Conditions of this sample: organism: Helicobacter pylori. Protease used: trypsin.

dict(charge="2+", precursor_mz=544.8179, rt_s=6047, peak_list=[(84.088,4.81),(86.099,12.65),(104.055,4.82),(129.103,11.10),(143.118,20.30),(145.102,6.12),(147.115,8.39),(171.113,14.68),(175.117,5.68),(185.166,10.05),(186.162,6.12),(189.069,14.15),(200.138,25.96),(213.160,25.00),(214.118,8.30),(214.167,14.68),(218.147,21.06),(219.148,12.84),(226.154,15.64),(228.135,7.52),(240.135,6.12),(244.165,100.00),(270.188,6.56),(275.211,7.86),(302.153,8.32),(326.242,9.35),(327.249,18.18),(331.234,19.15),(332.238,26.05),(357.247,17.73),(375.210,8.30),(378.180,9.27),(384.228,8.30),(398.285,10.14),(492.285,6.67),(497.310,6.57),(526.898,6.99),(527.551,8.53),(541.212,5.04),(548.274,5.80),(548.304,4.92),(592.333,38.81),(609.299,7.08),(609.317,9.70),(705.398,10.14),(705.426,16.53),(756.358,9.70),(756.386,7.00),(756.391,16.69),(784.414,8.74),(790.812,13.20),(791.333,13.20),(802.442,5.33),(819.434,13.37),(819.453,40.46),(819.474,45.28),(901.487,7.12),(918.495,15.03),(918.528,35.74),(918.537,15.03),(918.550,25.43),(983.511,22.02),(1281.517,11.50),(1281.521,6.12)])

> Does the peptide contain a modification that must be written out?
No, nothing to report.

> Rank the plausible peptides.
AVVNISTEKK
Chance of being right: 99%
Runners-up: none in contention

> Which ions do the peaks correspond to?
y7	819.453
y5	592.333
y8	918.528
a2	143.118
y6	705.426
b2	171.113
imm(L/I)	86.099
y1-H2O	129.103
y1	147.115
b4	384.228
y2	275.211
y8-NH3	901.487
b5	497.310
b3	270.188
y7-NH3	802.442

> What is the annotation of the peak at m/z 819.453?
The peak at m/z 819.453 is the ion y7, which here means the last 7 residues (NISTEKK), charge 1+.

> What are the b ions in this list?
b2, b3, b4 and b5.

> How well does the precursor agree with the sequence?
The computed m/z is 544.8191; the error is therefore -2.3 ppm.

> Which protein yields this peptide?
HtrA (htrA, A0A5P6A7K8, Helicobacter pylori), residues 55 to 64; the same sequence is also encoded elsewhere (other genes: 27).